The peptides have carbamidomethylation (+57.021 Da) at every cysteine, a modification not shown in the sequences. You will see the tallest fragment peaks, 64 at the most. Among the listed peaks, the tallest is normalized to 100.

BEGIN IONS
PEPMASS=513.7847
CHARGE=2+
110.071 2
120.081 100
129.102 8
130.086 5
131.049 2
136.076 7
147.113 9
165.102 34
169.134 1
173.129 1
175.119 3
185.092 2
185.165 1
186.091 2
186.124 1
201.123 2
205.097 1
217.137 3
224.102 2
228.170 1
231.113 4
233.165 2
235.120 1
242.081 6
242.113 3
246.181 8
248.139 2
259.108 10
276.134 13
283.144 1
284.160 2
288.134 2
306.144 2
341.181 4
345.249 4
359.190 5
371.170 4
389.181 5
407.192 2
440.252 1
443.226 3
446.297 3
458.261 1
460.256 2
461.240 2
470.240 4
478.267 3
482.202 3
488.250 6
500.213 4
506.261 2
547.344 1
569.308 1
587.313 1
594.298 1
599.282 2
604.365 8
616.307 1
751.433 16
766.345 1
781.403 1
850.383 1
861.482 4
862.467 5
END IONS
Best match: FQFGTTVVK
Posterior probability: 99%
Other possibilities: nothing close
Formula: C49H75N11O13
Error: +0.3 ppm
Bonds covered: 8 of 8
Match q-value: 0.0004
Precursor neutral mass: 1025.555 Da
Peak identities:
  120.081 F immonium
  129.102 y1-18
  130.086 y1-17
  147.113 y1
  173.129 internal TV-28
  201.123 internal TV
  205.097 internal FG
  228.170 y2-18
  246.181 y2
  248.139 a2
  259.108 b2-17
  276.134 b2
  288.134 internal FGT-18
  306.144 internal FGT
  345.249 y3
  359.190 internal GTTV
  407.192 internal FGTT
  440.252 y8^2
  446.297 y4
  547.344 y5
  604.365 y6
  751.433 y7
  861.482 y8-18
  862.467 y8-17

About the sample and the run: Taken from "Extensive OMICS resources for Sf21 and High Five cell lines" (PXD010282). The study's record names Spodoptera frugiperda and Trichoplusia ni. Sample details: strain: Sf21; material: cells; extract: tryptic peptides, high pH reversed-phase prefractionated; method: MaxQuant Andromeda peak list, HCD FTMS. Cleaved with trypsin. The software merged each recognised isotope cluster into one peak at charge 1.